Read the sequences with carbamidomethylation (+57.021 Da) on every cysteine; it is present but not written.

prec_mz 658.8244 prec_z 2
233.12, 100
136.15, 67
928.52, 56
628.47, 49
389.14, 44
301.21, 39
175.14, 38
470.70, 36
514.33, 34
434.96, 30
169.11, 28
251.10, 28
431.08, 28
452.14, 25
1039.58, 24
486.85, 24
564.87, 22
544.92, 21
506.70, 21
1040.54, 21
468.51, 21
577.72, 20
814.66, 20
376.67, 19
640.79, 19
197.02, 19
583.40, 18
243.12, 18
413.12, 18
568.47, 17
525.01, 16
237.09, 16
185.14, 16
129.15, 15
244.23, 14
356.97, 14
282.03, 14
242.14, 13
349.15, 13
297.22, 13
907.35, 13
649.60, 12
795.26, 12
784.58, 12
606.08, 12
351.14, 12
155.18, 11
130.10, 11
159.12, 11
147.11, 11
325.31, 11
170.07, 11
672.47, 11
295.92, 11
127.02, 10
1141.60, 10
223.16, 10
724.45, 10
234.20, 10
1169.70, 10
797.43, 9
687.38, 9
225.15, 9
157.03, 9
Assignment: M[+15.9949]LQNWNGGVGPK, very high, 99%
Formula: C57H89N17O17S
Precursor error: -0.0 ppm
Intensity explained: 32%
Backbone bonds with an ion: 6 of 11
Taxon: Fusarium oxysporum
Neutral mass: 1315.634 Da
Residues whose order the peaks leave open: L2-Q3, N4-W5, G7-V9, G10-P11
Ion assignments: a2+ (233.12), y9+ (928.52), y7+ (628.47), b3+ (389.14), y3+ (301.21), y6+ (514.33), y10-NH3+ (1039.58), b2-H2O+ (243.12), y1-H2O+ (129.15), immonium W (159.12), y1+ (147.11), y11+ (1169.70), y8-NH3+ (797.43)

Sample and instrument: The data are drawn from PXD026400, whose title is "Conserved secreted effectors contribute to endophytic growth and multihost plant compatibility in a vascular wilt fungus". The sample analysed here came from Fusarium oxysporum f. sp. lycopersici 4287. Sample details: strain: 4287; extract: secreted proteins, 3 kDa cutoff concentrate, in-gel trypsin digest. Proteolytic enzyme: trypsin. Acquired on LTQ Orbitrap Elite. Fragment tolerance: 0.5 m/z.